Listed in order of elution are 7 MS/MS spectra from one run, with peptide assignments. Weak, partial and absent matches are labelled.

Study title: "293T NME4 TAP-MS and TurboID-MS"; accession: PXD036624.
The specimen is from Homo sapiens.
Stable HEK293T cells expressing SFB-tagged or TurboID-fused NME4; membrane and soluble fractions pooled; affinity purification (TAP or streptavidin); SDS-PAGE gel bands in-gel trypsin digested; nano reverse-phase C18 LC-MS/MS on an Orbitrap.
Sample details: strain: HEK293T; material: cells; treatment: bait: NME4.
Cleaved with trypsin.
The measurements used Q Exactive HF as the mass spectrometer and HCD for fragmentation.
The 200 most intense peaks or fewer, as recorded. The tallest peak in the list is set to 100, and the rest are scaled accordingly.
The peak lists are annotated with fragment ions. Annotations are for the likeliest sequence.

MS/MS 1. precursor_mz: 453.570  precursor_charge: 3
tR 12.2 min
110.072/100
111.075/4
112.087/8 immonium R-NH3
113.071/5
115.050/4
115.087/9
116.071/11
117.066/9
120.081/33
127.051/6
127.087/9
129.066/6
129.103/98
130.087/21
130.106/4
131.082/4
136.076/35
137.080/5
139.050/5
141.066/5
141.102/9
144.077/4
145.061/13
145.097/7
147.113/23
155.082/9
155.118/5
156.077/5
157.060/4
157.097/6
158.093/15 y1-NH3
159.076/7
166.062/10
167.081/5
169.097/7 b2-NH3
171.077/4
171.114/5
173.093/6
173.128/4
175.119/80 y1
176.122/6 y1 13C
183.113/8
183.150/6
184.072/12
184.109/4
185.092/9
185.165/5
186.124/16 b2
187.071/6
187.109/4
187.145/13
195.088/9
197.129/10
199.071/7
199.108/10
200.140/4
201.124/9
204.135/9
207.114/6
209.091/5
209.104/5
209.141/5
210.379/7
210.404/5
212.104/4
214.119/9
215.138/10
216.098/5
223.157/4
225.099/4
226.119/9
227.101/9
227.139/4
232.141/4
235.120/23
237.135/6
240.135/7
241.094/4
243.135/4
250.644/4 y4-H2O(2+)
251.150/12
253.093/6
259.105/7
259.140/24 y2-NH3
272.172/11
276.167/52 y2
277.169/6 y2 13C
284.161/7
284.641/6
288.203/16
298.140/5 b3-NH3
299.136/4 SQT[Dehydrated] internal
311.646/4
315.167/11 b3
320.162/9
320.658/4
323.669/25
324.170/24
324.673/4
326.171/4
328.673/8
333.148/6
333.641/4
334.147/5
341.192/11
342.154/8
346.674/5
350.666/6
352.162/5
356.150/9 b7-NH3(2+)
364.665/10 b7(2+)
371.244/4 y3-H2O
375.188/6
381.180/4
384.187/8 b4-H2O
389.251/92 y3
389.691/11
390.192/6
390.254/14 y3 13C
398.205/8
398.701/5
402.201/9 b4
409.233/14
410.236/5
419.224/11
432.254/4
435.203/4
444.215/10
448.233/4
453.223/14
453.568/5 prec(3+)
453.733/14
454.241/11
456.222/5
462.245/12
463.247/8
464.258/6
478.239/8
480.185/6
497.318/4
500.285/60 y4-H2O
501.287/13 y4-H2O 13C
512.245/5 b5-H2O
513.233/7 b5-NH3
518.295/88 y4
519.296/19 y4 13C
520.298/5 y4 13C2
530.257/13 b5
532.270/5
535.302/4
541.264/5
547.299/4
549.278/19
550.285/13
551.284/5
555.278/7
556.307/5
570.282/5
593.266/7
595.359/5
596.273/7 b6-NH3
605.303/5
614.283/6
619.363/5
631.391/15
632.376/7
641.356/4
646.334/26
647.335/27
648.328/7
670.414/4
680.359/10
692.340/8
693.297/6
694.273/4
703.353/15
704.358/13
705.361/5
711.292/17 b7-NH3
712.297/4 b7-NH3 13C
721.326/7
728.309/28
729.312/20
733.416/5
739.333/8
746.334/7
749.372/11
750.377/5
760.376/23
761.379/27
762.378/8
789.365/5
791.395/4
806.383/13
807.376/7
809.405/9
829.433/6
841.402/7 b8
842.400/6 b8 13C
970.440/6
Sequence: KGESQT[Dehydrated]DIEITR (prob. 60%); else KGESQTD[Dehydrated]IEITR (prob. 30%)
These differ only in where the modification sits.
Precursor neutral mass: 1357.688 Da

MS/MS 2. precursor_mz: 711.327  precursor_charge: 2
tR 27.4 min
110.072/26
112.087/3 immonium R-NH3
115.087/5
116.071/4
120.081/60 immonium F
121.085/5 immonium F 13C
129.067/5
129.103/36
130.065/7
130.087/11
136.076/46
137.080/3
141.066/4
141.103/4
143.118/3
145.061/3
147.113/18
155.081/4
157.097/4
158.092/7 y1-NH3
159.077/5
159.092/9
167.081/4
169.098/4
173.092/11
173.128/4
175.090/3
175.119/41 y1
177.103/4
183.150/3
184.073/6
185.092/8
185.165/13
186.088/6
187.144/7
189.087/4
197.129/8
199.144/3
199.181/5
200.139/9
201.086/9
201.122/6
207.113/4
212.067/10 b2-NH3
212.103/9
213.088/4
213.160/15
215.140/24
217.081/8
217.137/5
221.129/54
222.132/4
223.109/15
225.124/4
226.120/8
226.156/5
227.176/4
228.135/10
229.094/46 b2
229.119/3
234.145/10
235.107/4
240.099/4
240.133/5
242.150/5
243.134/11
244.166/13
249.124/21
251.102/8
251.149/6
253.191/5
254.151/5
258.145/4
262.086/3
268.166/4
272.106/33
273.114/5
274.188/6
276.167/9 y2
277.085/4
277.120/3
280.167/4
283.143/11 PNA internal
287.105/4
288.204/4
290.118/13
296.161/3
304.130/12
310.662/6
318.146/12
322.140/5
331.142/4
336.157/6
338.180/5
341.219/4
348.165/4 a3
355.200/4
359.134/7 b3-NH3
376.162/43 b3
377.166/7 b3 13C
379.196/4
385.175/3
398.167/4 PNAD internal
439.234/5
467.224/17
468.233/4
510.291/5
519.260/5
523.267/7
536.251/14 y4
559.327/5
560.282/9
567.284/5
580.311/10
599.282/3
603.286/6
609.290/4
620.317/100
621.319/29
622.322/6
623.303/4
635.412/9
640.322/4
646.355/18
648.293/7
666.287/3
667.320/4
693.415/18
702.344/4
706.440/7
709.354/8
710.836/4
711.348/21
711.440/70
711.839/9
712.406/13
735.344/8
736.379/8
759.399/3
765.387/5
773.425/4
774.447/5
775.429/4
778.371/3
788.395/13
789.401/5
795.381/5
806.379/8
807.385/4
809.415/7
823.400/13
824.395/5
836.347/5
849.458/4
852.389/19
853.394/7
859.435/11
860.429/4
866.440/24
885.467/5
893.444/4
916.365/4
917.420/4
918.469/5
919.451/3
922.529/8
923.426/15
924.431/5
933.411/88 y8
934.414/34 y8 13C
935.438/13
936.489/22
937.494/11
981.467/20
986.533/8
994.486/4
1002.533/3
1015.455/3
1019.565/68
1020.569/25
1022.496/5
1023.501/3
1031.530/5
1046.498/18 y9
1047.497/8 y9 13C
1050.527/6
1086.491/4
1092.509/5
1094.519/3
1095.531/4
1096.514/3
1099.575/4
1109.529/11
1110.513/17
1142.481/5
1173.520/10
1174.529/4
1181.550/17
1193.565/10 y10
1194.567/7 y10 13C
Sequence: NNFLPNADMETR (prob. 75%)
Precursor neutral mass: 1420.639 Da

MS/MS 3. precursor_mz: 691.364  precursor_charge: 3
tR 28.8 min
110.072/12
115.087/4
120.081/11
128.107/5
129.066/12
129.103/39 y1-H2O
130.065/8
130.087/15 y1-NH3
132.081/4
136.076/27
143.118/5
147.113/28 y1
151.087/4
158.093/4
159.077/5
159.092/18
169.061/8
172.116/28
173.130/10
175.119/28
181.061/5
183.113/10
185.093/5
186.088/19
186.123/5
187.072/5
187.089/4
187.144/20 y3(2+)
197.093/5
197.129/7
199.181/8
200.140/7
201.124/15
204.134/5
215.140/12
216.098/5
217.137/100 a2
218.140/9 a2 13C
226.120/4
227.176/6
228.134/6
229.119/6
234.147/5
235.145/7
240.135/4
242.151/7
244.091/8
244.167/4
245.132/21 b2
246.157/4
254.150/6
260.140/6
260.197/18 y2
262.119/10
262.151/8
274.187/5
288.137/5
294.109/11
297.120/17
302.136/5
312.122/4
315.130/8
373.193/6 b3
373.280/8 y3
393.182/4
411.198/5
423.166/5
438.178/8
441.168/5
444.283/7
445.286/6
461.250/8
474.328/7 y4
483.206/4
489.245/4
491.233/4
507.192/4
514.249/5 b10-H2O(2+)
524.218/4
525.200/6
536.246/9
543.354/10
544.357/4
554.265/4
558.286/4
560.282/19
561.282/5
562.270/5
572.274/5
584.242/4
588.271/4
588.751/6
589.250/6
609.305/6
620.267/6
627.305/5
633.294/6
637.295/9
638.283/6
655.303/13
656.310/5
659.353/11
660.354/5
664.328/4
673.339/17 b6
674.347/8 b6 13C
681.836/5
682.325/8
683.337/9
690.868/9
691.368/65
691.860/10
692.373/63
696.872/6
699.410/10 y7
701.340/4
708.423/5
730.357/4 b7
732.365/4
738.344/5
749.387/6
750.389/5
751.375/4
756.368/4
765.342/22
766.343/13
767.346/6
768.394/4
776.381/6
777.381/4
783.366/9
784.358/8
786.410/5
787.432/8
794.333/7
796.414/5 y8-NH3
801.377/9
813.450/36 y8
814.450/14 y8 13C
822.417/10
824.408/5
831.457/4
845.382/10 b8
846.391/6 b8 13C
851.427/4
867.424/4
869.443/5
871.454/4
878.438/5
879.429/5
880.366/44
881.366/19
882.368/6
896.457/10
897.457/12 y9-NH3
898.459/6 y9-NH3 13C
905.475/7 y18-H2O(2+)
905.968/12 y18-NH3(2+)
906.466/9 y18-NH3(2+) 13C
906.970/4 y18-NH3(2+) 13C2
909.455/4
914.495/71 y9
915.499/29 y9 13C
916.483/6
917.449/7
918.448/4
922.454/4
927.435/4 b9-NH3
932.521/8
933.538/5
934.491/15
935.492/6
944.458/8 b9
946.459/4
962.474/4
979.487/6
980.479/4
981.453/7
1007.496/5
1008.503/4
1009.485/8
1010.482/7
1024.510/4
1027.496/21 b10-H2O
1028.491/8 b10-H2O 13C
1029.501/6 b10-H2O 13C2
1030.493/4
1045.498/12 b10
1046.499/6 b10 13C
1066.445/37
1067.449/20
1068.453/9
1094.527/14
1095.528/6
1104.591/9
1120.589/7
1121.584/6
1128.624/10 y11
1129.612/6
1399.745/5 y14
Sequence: MIQDGKGDVTITND[Dehydrated]GATILK (prob. 75%); else MIQDGKGDVTITNDGAT[Dehydrated]ILK (prob. 10%)
These differ only in where the modification sits.
Precursor neutral mass: 2071.070 Da

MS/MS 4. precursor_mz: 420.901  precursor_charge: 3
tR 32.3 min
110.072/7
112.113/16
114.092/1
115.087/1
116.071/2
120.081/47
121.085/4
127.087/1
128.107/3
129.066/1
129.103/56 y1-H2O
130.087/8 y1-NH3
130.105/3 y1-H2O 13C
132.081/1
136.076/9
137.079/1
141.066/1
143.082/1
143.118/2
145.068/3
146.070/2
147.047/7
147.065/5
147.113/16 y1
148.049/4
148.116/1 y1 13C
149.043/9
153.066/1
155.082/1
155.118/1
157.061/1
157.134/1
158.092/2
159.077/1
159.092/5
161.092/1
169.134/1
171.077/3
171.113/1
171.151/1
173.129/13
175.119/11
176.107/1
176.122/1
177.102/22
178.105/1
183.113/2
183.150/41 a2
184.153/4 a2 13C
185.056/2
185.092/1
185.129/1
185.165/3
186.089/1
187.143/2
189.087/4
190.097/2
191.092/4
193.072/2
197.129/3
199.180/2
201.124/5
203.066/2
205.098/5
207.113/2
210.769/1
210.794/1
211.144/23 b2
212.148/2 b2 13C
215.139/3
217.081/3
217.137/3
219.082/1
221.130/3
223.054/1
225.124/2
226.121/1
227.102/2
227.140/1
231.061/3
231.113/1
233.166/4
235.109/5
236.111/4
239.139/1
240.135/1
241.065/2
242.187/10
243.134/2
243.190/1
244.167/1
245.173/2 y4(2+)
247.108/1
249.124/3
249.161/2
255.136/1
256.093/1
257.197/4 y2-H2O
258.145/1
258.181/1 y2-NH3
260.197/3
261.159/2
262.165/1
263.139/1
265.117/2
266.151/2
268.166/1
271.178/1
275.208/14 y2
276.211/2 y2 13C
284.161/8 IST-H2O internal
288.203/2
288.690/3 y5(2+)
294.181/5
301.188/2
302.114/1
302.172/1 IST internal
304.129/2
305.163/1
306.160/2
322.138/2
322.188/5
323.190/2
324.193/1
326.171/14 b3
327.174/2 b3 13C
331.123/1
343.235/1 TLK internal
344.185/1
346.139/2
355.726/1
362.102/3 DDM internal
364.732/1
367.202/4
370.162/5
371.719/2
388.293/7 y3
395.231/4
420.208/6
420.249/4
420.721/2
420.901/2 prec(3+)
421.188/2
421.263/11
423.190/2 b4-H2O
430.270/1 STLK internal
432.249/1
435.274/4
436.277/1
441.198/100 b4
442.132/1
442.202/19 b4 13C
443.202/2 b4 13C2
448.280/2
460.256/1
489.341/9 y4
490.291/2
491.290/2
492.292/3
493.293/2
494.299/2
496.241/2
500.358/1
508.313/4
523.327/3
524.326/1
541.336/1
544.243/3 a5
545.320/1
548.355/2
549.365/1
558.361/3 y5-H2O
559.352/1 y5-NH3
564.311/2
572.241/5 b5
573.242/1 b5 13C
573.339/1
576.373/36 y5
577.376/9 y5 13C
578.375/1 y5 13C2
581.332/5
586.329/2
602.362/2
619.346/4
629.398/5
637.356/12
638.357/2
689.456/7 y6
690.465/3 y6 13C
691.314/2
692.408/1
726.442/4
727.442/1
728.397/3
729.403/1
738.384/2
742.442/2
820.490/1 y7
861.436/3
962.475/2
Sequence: [Delta:H(2)C(2)]-ALDDMISTLKK (prob. 90%)
Precursor neutral mass: 1259.681 Da

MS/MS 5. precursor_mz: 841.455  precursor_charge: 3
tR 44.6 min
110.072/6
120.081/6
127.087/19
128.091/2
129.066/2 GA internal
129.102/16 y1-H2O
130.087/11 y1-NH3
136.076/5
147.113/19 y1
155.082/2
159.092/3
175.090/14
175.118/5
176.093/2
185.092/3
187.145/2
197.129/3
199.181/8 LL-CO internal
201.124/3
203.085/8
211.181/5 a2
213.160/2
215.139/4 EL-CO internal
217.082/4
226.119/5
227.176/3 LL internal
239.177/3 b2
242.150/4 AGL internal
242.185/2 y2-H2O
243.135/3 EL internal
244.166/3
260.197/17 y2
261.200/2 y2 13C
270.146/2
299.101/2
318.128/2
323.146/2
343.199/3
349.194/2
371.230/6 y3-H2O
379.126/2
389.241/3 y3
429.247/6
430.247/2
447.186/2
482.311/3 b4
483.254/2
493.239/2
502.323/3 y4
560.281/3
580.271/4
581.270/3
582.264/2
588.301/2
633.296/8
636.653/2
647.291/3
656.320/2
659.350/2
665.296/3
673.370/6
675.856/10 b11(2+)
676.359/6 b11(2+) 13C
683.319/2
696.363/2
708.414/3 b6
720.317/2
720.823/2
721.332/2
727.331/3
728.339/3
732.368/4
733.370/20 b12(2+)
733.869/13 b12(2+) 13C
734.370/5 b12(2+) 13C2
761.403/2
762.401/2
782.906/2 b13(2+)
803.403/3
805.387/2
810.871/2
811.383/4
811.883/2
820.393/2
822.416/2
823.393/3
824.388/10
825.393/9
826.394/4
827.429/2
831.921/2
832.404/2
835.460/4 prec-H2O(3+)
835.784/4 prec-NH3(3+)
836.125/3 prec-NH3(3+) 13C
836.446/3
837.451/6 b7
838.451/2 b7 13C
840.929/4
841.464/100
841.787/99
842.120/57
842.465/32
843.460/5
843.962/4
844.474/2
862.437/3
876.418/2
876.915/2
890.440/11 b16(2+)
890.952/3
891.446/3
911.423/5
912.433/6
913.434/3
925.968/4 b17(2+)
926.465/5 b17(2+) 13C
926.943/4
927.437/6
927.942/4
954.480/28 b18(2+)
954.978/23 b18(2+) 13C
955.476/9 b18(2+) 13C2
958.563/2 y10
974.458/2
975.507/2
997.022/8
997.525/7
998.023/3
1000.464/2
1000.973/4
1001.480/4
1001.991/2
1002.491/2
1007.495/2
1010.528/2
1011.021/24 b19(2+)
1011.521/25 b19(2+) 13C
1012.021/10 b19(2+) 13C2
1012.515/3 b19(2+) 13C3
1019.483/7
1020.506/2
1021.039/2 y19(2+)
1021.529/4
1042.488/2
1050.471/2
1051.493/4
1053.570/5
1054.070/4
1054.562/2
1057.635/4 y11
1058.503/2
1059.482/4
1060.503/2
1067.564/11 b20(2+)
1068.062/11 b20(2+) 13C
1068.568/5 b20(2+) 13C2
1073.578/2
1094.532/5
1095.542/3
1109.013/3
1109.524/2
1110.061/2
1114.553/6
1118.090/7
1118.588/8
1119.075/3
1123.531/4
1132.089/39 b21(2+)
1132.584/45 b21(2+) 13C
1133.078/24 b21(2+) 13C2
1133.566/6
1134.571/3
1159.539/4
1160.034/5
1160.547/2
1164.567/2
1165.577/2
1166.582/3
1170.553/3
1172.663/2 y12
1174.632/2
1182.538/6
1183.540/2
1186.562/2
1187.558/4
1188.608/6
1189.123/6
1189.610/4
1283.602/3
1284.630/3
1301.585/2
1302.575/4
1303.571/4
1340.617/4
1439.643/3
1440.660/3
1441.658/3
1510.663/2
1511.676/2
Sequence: [Delta:H(2)C(2)]-IVSRPEELREDDVGTGAGLLEIK (prob. 65%)
Precursor neutral mass: 2521.343 Da

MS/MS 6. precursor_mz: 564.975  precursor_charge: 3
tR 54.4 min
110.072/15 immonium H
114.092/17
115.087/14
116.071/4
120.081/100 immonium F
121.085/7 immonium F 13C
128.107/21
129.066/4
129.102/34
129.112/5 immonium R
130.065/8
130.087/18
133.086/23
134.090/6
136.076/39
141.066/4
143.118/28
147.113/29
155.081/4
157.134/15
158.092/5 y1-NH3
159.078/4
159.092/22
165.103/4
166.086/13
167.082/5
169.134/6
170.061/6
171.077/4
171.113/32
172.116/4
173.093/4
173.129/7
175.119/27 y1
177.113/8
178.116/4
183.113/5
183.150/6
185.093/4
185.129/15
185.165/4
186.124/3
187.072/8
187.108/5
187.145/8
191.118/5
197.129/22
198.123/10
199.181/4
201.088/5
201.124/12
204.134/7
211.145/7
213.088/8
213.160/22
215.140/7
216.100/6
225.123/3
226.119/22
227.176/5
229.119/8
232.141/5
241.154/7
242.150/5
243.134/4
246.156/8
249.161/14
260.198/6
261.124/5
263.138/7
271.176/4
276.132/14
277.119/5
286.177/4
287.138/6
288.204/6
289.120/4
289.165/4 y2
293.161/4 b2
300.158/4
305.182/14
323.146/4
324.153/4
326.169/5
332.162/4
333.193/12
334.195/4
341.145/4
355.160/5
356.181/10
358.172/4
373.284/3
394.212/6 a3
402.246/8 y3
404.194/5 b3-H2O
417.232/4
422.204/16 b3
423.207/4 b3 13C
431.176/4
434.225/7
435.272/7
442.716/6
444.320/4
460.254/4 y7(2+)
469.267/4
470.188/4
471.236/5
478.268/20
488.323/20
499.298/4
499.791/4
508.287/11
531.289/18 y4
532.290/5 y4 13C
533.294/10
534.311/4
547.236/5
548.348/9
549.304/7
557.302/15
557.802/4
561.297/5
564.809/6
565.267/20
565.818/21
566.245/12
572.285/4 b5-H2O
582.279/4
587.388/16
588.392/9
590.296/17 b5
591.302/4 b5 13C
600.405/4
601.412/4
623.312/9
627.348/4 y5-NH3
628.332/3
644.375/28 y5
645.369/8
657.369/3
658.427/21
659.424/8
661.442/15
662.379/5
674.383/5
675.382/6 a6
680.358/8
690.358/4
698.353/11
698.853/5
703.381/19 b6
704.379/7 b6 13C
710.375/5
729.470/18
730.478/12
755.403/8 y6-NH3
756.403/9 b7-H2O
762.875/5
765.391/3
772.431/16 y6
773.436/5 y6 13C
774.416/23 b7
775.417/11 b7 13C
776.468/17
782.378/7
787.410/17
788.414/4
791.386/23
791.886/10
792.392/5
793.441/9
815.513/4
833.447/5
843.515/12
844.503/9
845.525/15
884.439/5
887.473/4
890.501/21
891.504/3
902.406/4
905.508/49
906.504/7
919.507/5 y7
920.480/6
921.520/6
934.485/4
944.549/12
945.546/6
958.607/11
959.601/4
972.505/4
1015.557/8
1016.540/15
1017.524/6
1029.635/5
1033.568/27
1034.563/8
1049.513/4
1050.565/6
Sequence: [Acetyl]-HLEPALAFQLELNR (prob. 85%)
Precursor neutral mass: 1691.903 Da

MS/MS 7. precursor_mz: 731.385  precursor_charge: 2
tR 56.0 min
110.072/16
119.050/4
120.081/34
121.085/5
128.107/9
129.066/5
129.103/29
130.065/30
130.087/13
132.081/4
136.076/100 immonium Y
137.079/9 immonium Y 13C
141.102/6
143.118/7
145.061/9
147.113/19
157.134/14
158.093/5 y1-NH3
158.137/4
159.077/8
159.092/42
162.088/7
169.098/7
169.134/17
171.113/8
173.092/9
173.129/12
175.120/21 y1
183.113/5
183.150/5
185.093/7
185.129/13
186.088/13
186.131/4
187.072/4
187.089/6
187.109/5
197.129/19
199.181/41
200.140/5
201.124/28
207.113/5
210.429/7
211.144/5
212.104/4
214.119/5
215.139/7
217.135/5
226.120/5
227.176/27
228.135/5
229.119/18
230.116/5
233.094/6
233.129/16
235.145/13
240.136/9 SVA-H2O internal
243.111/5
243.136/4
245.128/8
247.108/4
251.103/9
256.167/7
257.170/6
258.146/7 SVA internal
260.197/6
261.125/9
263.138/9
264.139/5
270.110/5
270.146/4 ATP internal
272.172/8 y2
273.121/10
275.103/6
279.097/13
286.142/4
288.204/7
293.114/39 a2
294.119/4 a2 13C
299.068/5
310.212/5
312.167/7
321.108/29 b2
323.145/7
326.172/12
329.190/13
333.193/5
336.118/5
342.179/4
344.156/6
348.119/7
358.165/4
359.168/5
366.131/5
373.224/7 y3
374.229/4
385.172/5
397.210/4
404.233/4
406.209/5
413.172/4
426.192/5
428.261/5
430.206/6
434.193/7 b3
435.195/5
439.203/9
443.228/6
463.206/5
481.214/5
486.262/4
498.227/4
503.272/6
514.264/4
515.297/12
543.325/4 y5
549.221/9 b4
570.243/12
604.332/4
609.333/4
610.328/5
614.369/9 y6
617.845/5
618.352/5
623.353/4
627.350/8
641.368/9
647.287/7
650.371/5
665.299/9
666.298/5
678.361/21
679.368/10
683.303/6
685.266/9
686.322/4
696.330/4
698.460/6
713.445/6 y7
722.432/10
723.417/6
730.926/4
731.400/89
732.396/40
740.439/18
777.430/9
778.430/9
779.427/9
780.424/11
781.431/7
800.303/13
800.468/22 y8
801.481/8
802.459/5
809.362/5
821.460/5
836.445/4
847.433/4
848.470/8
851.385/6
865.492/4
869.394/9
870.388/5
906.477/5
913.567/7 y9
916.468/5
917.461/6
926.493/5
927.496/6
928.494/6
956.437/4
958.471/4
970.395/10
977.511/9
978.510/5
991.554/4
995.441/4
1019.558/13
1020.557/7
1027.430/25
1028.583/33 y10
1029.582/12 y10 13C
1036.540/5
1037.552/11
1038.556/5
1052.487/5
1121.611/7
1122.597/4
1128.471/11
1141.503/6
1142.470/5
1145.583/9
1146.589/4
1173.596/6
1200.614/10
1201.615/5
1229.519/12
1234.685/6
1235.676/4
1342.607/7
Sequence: [Acetyl]-DYIDISVAVATPR (prob. 60%)
Precursor neutral mass: 1460.755 Da